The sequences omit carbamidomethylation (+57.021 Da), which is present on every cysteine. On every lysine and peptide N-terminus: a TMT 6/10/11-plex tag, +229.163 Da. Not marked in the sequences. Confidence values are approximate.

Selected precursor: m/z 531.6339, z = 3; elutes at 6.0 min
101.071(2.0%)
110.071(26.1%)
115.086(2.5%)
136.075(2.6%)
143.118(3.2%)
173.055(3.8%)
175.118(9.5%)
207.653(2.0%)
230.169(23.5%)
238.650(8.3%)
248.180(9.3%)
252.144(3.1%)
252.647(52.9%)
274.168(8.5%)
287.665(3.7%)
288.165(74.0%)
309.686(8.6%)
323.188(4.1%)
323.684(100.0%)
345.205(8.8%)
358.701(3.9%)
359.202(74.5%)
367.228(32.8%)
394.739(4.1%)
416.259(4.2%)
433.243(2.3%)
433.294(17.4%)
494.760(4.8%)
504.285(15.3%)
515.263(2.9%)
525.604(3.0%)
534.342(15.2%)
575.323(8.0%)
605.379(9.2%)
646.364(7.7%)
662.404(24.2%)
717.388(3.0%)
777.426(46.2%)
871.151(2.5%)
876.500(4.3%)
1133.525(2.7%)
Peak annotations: 433.294 (y2); 534.342 (y3); 605.379 (y4); 662.404 (y5); 777.426 (y6); 876.500 (y7); 367.228 (b1); 504.285 (b2); 252.647 (b2 2+); 575.323 (b3); 288.165 (b3 2+); 646.364 (b4); 323.684 (b4 2+); 717.388 (b5); 359.202 (b5 2+); 494.760 (b8 2+); 323.188 (y5-NH3 2+); 173.055 (int DG); 110.071 (H immonium); 230.169 (intact tag)
Peptide: HHAAAVDGATKG
Match confidence: firm, 99%
Lower-ranked matches: -
Mods: only the fixed ones
Theoretical neutral mass: 1591.8836 Da
Intensity explained: 85%
Bond coverage: 10 of 11
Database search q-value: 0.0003
Organism: Qipengyuania flava
Measured neutral mass: 1591.880 Da

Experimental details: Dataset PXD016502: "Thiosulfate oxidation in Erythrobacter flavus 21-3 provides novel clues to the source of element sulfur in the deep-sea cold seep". The specimen is from Qipengyuania flava. Conditions of this sample: strain: 21-3; genome: CP032228; material: cells; genotype: wild type; medium: 2216E marine broth in artificial seawater. Protease: trypsin. Instrument: Q Exactive Plus, HCD.